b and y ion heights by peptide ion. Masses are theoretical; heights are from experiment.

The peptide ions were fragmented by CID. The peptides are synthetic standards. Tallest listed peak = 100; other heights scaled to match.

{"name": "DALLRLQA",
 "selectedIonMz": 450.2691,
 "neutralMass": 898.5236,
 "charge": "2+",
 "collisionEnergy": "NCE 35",
 "x": [187.071, 218.114, 300.155, 331.198, 357.237, 392.756, 405.745, 413.239, 487.299, 569.341, 600.383, 682.425, 713.467, 810.483],
 "rel": [18.99, 4.00, 39.99, 11.00, 46.00, 2.00, 100.00, 18.01, 34.01, 16.00, 68.99, 11.00, 21.00, 4.00],
 "label": ["b2", "y2", "b3", "y3", "y6 2+", "y7 2+", "b7 2+", "b4", "y4", "b5", "y5", "b6", "y6", "b7"]}

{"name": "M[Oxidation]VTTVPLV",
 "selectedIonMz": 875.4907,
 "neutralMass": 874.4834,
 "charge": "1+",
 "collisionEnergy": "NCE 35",
 "x": [247.111, 328.223, 348.159, 427.292, 449.206, 528.339, 548.275, 629.387, 645.328, 758.412],
 "rel": [2.90, 8.70, 8.70, 4.35, 7.24, 1.45, 100.00, 8.70, 1.45, 17.40],
 "label": ["b2", "y3", "b3", "y4", "b4", "y5", "b5", "y6", "b6", "b7"]}

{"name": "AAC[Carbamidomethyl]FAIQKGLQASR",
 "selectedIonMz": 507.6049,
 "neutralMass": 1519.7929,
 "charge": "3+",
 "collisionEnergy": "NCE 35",
 "x": [231.127, 262.151, 287.669, 303.112, 333.188, 380.227, 444.257, 445.731, 450.181, 461.247, 474.242, 500.799, 521.218, 530.784, 536.317, 574.331, 594.813, 609.851, 630.332, 631.352, 634.302, 673.848, 689.867, 725.385, 759.447, 762.360, 947.477, 1060.561],
 "rel": [3.64, 5.46, 3.64, 25.47, 18.18, 21.83, 29.11, 5.46, 9.09, 60.04, 30.93, 9.09, 14.55, 40.01, 54.57, 7.28, 10.91, 100.00, 10.91, 21.83, 12.73, 3.64, 90.94, 7.28, 7.28, 5.46, 12.73, 3.64],
 "label": ["y4 2+", "y2", "y5 2+", "b3", "y3", "y7 2+", "y8 2+", "b8 2+", "b4", "y4", "b9 2+", "y9 2+", "b5", "b10 2+", "y10 2+", "y5", "b11 2+", "y11 2+", "b12 2+", "y6", "b6", "b13 2+", "y12 2+", "y13 2+", "y7", "b7", "b9", "b10"]}

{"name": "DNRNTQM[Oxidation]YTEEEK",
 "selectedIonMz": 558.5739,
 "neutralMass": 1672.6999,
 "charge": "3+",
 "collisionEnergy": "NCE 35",
 "x": [230.077, 276.155, 301.138, 365.167, 386.178, 399.679, 405.198, 438.685, 473.197, 500.221, 520.217, 534.241, 537.226, 570.741, 587.750, 601.269, 635.288, 644.772, 699.783, 722.822, 729.327, 764.304, 779.844, 798.352, 876.363, 945.387, 1039.426, 1073.446],
 "rel": [5.55, 18.51, 22.22, 35.17, 9.26, 25.93, 11.11, 59.27, 42.59, 38.88, 38.88, 29.63, 96.29, 9.26, 18.51, 20.37, 74.05, 5.55, 18.51, 25.93, 38.88, 7.41, 7.41, 100.00, 7.41, 90.73, 1.85, 3.70],
 "label": ["b2", "y2", "b5 2+", "b6 2+", "b3", "y6 2+", "y3", "b7 2+", "y7 2+", "b4", "b8 2+", "y4", "y8 2+", "b9 2+", "y9 2+", "b5", "y5", "y10 2+", "b11 2+", "y11 2+", "b6", "b12 2+", "y12 2+", "y6", "b7", "y7", "b8", "y8"]}

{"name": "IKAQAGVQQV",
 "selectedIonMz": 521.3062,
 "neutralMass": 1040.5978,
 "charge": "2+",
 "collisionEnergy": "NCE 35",
 "x": [242.186, 246.145, 256.663, 285.174, 313.223, 374.203, 398.737, 441.282, 462.767, 464.764, 473.272, 512.319, 530.293, 569.341, 601.330, 668.409, 729.389, 796.468, 800.426, 924.526],
 "rel": [11.11, 7.41, 3.70, 9.26, 11.11, 16.66, 11.11, 20.37, 81.49, 7.41, 18.52, 100.00, 1.85, 1.85, 18.52, 35.18, 33.33, 29.64, 29.64, 3.70],
 "label": ["b2", "y2", "b5 2+", "b6 2+", "b3", "y3", "b8 2+", "b4", "b9 2+", "y9 2+", "y4", "b5", "y5", "b6", "y6", "b7", "y7", "b8", "y8", "b9"]}

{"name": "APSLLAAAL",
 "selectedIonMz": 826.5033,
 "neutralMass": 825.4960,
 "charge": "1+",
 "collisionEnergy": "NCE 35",
 "x": [458.297, 482.297, 553.334, 624.372, 695.409],
 "rel": [1.00, 10.00, 25.00, 56.98, 100.00],
 "label": ["y5", "b5", "b6", "b7", "b8"]}

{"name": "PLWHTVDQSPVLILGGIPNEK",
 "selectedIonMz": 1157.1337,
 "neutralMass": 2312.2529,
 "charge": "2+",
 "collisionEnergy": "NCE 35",
 "x": [397.223, 487.251, 534.282, 581.288, 600.335, 630.822, 635.330, 657.357, 668.895, 687.364, 714.378, 734.398, 743.906, 827.462, 839.972, 849.425, 857.470, 890.496, 914.012, 940.546, 959.026, 962.538, 977.484, 1019.560, 1052.065, 1053.630, 1064.516, 1084.081, 1108.607, 1249.751, 1260.637, 1336.783, 1373.721, 1464.842, 1486.805, 1579.869, 1599.889, 1656.911, 1678.937, 1713.932, 1779.985, 1827.016, 1917.044],
 "rel": [4.30, 100.00, 16.13, 3.23, 7.53, 1.07, 9.68, 12.90, 2.15, 3.23, 48.39, 18.27, 2.15, 69.87, 4.30, 60.21, 8.60, 4.30, 2.15, 37.65, 15.05, 3.23, 33.33, 4.30, 40.87, 26.88, 50.54, 7.53, 5.38, 66.65, 20.43, 36.55, 30.10, 65.58, 61.28, 58.06, 40.87, 13.98, 21.51, 7.53, 29.03, 94.63, 5.38],
 "label": ["b3", "y4", "b4", "b10 2+", "y5", "b11 2+", "b5", "y6", "y13 2+", "b12 2+", "y7", "b6", "b13 2+", "y8", "y16 2+", "b7", "b16 2+", "y17 2+", "b17 2+", "y9", "y18 2+", "b18 2+", "b8", "b19 2+", "y19 2+", "y10", "b9", "b20 2+", "y20 2+", "y12", "b11", "y13", "b12", "y14", "b13", "y15", "b14", "b15", "y16", "b16", "y17", "b17", "y18"]}